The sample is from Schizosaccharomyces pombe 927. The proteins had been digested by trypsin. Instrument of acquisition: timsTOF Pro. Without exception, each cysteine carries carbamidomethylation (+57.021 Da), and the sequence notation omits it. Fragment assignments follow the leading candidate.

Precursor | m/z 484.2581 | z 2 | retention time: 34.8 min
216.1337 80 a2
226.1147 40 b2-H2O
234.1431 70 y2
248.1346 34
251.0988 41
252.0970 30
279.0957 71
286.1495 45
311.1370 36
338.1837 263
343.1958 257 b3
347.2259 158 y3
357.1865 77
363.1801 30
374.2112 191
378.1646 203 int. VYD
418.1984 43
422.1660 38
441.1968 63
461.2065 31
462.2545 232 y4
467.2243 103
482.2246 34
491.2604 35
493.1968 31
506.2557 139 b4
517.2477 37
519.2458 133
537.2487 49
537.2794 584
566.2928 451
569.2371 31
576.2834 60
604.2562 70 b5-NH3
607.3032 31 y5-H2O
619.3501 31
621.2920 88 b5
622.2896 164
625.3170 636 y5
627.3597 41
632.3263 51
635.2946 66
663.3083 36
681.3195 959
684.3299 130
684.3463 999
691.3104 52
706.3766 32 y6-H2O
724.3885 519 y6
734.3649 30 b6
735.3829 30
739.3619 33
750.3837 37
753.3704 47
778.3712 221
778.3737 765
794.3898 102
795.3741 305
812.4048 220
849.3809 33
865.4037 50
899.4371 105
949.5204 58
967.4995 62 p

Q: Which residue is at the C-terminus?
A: Lysine, written K.

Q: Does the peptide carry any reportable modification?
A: No.

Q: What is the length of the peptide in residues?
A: Peptide length = 8 residues.

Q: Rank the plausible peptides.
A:
- DKVYDISK (0.99)

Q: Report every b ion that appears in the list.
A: b3, b4, b5 and b6.